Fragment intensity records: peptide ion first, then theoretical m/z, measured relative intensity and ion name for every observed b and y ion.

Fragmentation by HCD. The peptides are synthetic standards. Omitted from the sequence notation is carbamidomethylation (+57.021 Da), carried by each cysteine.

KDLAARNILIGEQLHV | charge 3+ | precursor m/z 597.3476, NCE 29
118.086 <68> <y1>
244.129 <46> <b2>
255.145 <116> <y2>
357.213 <19> <b3>
385.219 <22> <b7++>
441.761 <60> <b8++>
496.288 <28> <y4>
498.303 <139> <b9++>
554.846 <48> <b10++>
625.330 <22> <y5>
647.878 <29> <b12++>
681.896 <31> <y12++>
682.352 <137> <y6>
711.907 <111> <b13++>
717.415 <76> <y13++>
768.449 <96> <b14++>
773.957 <999> <y14++>
795.436 <119> <y7>
831.470 <405> <y15++>
995.600 <18> <b9>

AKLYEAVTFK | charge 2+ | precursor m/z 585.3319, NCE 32
147.113 <196> <y1>
200.139 <681> <b2>
294.181 <190> <y2>
313.223 <303> <b3>
395.229 <406> <y3>
476.287 <49> <b4>
494.297 <119> <y4>
549.813 <268> <y9++>
565.334 <209> <y5>
605.329 <30> <b5>
676.366 <67> <b6>
694.377 <298> <y6>
775.435 <33> <b7>
857.440 <813> <y7>
876.483 <31> <b8>
970.524 <999> <y8>
1023.551 <18> <b9>
1098.619 <15> <y9>

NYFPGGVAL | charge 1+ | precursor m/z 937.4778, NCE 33
132.102 <7> <y1>
203.139 <85> <y2>
278.114 <316> <b2>
302.207 <15> <y3>
359.229 <10> <y4>
416.250 <19> <y5>
425.182 <450> <b3>
513.303 <999> <y6>
636.278 <18> <b6>
660.372 <151> <y7>
735.346 <25> <b7>

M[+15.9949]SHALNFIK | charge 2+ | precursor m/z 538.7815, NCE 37
147.113 <976> <y1>
235.075 <93> <b2>
260.197 <318> <y2>
261.158 <18> <y4++>
278.631 <8> <b5++>
335.652 <105> <b6++>
372.134 <238> <b3>
407.265 <125> <y3>
409.187 <26> <b7++>
421.748 <511> <y7++>
443.171 <336> <b4>
465.264 <153> <y8++>
521.308 <150> <y4>
556.255 <267> <b5>
634.392 <228> <y5>
670.298 <999> <b6>
705.429 <476> <y6>
817.366 <532> <b7>
842.488 <148> <y7>
929.520 <59> <y8>

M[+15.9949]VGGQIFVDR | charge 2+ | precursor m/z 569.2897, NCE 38
175.119 <517> <y1>
247.111 <191> <b2>
290.146 <110> <y2>
304.133 <82> <b3>
361.154 <16> <b4>
389.214 <142> <y3>
389.216 <142> <y6++>
446.238 <11> <y8++>
489.213 <18> <b5>
536.283 <431> <y4>
649.367 <259> <y5>
777.425 <68> <y6>
834.447 <190> <y7>
891.468 <999> <y8>
990.537 <104> <y9>

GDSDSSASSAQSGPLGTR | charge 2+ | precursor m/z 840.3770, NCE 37
173.056 <52> <b2>
175.119 <270> <y1>
260.088 <415> <b3>
276.167 <96> <y2>
333.188 <279> <y3>
375.115 <125> <b4>
462.147 <103> <b5>
543.325 <274> <y5>
600.346 <429> <y6>
687.378 <548> <y7>
815.437 <424> <y8>
886.474 <528> <y9>
973.506 <750> <y10>
1060.538 <999> <y11>
1131.575 <534> <y12>
1218.607 <551> <y13>
1305.639 <85> <y14>

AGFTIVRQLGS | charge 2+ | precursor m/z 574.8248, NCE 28
106.050 <99> <y1>
129.066 <71> <b2>
163.071 <326> <y2>
276.134 <325> <b3>
373.221 <87> <b7++>
377.182 <474> <b4>
386.737 <41> <y7++>
404.214 <48> <y4>
437.251 <294> <b8++>
437.261 <294> <y8++>
490.266 <132> <b5>
493.793 <88> <b9++>
510.795 <77> <y9++>
522.303 <60> <b10++>
539.306 <8> <y10++>
560.315 <484> <y5>
589.334 <30> <b6>
659.383 <999> <y6>
745.436 <101> <b7>
772.468 <480> <y7>
873.515 <679> <y8>
986.578 <142> <b9>
1020.584 <31> <y9>
1043.600 <25> <b10>
1077.605 <29> <y10>